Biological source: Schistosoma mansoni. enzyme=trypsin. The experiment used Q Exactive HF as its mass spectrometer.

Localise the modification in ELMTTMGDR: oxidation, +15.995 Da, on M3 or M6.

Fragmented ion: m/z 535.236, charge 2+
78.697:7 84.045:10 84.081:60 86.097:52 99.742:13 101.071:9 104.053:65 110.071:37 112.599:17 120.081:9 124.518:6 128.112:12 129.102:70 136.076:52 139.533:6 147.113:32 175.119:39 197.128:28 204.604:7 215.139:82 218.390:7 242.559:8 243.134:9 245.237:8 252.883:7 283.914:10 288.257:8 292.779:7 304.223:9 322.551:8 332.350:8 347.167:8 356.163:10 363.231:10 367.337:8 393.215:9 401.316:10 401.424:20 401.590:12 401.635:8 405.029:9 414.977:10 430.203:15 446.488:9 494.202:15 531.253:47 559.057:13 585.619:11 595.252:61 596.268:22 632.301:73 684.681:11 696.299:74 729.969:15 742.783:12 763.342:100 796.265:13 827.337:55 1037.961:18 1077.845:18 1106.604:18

y4 at 494.202, y5 at 595.252 and y6 at 696.299: consistent with M6, not with M3. The answer is M6, corresponding to ELMTTM(+15.99)GDR.

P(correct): 0.99
Fragment matches:
84.05  immonium E-H2O
86.10  immonium L/I
104.05  immonium M
175.12  y1
215.14  a2
243.13  b2
347.17  y3
356.16  b3-H2O
430.20  y4-CH4SO
494.20  y4
531.25  y5-CH4SO
595.25  y5
632.30  y6-CH4SO
696.30  y6
763.34  y7-CH4SO
827.34  y7